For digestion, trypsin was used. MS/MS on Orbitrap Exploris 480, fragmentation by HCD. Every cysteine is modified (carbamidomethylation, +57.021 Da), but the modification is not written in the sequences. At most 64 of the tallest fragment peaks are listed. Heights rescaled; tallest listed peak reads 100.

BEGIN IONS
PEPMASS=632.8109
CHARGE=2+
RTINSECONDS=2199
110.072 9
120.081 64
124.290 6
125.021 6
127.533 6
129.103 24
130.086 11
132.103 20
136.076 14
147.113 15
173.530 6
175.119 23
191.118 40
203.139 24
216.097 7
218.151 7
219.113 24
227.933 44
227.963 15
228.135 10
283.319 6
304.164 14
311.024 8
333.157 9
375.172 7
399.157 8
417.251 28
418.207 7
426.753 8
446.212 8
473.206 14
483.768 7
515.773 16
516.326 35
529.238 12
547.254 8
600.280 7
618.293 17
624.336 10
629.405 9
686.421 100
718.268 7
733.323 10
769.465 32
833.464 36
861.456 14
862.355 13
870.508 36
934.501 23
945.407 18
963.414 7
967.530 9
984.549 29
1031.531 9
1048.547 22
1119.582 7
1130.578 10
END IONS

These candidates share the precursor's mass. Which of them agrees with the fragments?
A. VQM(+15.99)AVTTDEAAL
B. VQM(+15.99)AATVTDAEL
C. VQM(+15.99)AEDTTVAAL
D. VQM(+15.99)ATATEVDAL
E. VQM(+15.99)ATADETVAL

Choice E (VQM(+15.99)ATADETVAL). b and y ions with a match: 5 for A, 5 for B, 5 for C, 7 for D and 10 for E.

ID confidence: very high, 99%
Interpreted peaks: 132.103 (y1+), 203.139 (y2+), 228.135 (b2+), 375.172 (b3+), 446.212 (b4+), 547.254 (b5+), 618.293 (b6+), 733.323 (b7+), 862.355 (b8+), 963.414 (b9+), 529.238 (b5-H2O+), 600.280 (b6-H2O+), 945.407 (b9-H2O+)